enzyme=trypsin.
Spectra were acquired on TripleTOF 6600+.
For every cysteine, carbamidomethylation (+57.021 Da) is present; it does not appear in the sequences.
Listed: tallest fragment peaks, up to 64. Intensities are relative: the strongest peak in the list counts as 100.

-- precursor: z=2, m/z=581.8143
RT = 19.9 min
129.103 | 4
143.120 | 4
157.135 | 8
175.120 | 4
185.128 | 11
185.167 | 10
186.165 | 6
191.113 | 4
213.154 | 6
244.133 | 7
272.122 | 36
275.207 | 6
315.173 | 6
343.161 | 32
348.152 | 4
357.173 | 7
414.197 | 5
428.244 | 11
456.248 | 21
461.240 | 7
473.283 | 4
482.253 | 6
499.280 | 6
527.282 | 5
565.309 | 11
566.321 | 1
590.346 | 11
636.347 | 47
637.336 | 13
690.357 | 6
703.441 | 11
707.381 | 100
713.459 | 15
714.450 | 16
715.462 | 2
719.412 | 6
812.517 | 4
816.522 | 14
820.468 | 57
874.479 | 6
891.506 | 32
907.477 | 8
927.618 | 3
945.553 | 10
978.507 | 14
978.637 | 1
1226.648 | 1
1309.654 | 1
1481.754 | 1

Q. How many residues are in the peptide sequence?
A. The peptide is 11 residues long.

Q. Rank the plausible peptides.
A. GDVALAANYIR
Confidence in the match: 0.99

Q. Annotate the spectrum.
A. y1 175.120 | y4 565.309 | y5 636.347 | y6 707.381 | y7 820.468 | y8 891.506 | b3 272.122 | b4 343.161 | b5 456.248 | b6 527.282 | y6-NH3 690.357 | y8-NH3 874.479 | internal-AL-CO 157.135 | internal-AL 185.128

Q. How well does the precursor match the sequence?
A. That is an error of -0.2 ppm, since the calculated m/z is 581.8144.

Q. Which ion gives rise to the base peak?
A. The identity of the m/z 707.381 peak is y6: the last 6 residues (AANYIR), charge 1+.

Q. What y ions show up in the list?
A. y1, y4, y5, y6, y7 and y8.